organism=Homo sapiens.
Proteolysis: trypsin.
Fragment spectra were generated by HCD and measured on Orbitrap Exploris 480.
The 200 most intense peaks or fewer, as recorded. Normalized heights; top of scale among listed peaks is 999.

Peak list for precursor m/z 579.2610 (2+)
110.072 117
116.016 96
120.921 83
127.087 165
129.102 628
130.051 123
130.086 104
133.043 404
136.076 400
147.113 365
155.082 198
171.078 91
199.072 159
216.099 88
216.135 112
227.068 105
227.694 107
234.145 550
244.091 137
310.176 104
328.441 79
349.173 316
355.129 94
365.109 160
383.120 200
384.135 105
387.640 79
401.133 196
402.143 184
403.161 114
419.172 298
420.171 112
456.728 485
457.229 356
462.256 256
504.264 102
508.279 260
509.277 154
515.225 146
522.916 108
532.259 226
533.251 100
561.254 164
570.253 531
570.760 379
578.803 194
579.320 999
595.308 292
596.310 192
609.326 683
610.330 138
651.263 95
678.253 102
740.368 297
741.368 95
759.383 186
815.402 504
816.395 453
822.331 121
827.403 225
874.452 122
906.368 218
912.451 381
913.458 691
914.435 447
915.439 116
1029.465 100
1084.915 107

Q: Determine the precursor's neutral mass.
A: Applying (m/z − 1.00728) × 2 yields 1156.507 Da.

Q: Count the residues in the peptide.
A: It contains 10 residues.

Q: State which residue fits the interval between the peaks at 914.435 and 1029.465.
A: The gap equals 115.030 and corresponds to aspartate (D), which has a residue mass of 115.027.

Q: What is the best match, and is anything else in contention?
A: QDSSMFLDSK (confidence 0.99)

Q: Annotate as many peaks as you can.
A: 129.102 y(1)-H2O+, 130.086 y(1)-NH3+, 147.113 y(1)+, 216.099 a(2)+, 216.135 y(2)-H2O+, 227.068 b(2)-NH3+, 234.145 y(2)+, 244.091 b(2)+, 349.173 y(3)+, 401.133 b(4)-NH3+, 462.256 y(4)+, 515.225 y(9)++, 570.253 p-H2O++, 570.760 p-H2O++ M+1, 609.326 y(5)+, 610.330 y(5)+ M+1, 678.253 b(6)-H2O+, 740.368 y(6)+, 741.368 y(6)+ M+1, 827.403 y(7)+, 906.368 b(8)-H2O+, 914.435 y(8)+, 915.439 y(8)+ M+1, 1029.465 y(9)+

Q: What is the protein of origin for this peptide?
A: Arf-GAP with coiled-coil, ANK repeat and PH domain-containing protein 2 (ACAP2, Q15057), residues 593 to 602.

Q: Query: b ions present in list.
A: b2.

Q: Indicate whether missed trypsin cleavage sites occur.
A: No site was missed.

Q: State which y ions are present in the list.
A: y1, y2, y3, y4, y5, y6, y7, y8 and y9.